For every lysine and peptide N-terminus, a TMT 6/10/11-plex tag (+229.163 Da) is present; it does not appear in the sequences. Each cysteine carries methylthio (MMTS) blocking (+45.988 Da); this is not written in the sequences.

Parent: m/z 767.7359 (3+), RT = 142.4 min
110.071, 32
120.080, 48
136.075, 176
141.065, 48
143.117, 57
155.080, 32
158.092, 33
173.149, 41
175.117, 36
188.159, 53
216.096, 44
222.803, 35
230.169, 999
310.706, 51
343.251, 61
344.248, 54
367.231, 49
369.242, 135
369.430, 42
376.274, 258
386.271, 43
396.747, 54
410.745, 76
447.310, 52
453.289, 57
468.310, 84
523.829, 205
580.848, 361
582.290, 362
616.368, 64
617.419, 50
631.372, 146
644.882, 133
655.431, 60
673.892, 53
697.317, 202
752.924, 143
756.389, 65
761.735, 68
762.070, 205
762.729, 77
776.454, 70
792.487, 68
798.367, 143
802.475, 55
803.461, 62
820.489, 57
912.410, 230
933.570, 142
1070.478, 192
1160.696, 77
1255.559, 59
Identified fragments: 376.274 is y1, 582.290 is y3, 697.317 is y4, 798.367 is y5, 912.410 is y6, 1070.478 is y8, 1255.559 is y10, 386.271 is b1, 820.489 is b5, 410.745 is b5++, 933.570 is b6, 523.829 is b7++, 1160.696 is b8, 580.848 is b8++, 616.368 is b9++, 644.882 is b10++, 468.310 is b2-NH3, 631.372 is b3-NH3, 802.475 is b5-H2O, 803.461 is b5-NH3, 792.487 is a5, 761.735 is parent-H2O+++, 762.070 is parent-NH3+++, 216.096 is internal TN, 136.075 is imm(Y), 230.169 is tag ion
Match: RVYATILNAGTNTDGCK (firm)
PTMs: only the fixed ones | Chemical formula: C92[13C]8H167N25[15N]2O30S2 | Theoretical neutral mass: 2300.2023 Da | Error: -7.1 ppm | Intensity explained: 75% | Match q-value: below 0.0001 | Organism: Rattus norvegicus | Measured neutral mass: 2300.186 Da | Order not shown by the fragments: V2-T5, G15-C16

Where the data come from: Species in the dataset: Mus musculus and Rattus norvegicus. Enzymatic digestion was performed using trypsin. The data come from Q Exactive HF.